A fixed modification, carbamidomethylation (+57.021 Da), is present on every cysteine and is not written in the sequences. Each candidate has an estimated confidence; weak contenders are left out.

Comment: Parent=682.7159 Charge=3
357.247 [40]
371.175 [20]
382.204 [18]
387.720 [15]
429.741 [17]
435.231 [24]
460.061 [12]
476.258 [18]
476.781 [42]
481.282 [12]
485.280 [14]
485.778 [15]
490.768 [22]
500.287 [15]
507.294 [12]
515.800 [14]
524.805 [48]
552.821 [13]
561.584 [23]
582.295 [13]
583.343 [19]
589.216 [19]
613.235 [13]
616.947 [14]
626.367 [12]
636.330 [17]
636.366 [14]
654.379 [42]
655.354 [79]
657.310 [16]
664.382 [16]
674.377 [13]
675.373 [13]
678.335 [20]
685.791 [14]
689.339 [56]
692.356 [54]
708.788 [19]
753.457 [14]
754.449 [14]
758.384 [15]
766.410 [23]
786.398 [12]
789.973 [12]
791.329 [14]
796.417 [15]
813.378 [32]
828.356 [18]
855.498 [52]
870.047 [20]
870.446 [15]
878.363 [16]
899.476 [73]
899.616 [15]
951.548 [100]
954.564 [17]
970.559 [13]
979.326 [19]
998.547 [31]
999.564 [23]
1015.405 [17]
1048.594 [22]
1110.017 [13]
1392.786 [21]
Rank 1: VPICGKPFVPPTVAPEPIK (confidence 90%)
PTMs: only the fixed ones; Chemical formula: C97H156N22O24S; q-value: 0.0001; Measured neutral mass: 2045.126 Da
Fragment matches: 357.247: y3, 583.343: y5, 654.379: y6, 951.548: y9, 1048.594: y10, 524.805: y10++, 655.354: b6, 899.476: b8, 998.547: b9, 636.366: y6-H2O, 515.800: y10-H2O++, 490.768: b9-H2O++, 371.175: int PIC

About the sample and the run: Proteolysis was carried out with trypsin. Recorded on timsTOF Pro.